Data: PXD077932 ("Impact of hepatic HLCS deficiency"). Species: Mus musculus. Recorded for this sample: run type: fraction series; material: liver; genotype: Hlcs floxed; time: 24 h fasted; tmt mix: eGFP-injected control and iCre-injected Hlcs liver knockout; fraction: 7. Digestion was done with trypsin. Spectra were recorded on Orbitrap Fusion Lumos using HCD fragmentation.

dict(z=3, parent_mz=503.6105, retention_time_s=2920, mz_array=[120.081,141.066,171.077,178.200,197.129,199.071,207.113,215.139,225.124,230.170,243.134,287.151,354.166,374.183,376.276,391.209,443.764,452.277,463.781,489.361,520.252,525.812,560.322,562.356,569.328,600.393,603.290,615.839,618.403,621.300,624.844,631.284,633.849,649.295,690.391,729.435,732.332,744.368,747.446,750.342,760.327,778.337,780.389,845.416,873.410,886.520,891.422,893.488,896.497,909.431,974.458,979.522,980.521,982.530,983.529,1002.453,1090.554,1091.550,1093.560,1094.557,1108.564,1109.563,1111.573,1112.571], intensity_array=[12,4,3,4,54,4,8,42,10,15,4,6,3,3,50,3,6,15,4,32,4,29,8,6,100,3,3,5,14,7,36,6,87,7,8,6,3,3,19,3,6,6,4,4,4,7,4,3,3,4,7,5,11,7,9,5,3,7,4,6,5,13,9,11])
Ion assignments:
immonium F: 120.081
a2: 215.139
b2-H2O: 225.124
whole tag: 230.170
b2: 243.134
b3-H2O: 354.166
y1: 376.276
internal SFR: 391.209
y5-NH3++: 443.764
y5++: 452.277
y2: 489.361
internal ESFR: 520.252
y6++: 525.812
y7-H2O++: 560.322
y7++: 569.328
y3-H2O: 600.393
y3: 618.403
y8-H2O++: 624.844
y8++: 633.849
y9++: 690.391
y4-H2O: 729.435
b6-H2O: 744.368
y4: 747.446
b7-H2O: 873.410
y5-NH3: 886.520
b7: 891.422
b8-H2O: 1002.453
Putative IDs:
1. ELESFREELK[+229.1629] - 99%
Molecular formula: C64[13C]4H110N15[15N]O22
Theoretical neutral mass: 1507.8085 Da
Share of listed intensity explained: 67%
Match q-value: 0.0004
From protein: Alpha-2-macroglobulin receptor-associated protein (Lrpap1, P55302)
Protein's organism: Mus musculus
Neutral mass: 1507.810 Da
Order not shown by the fragments: none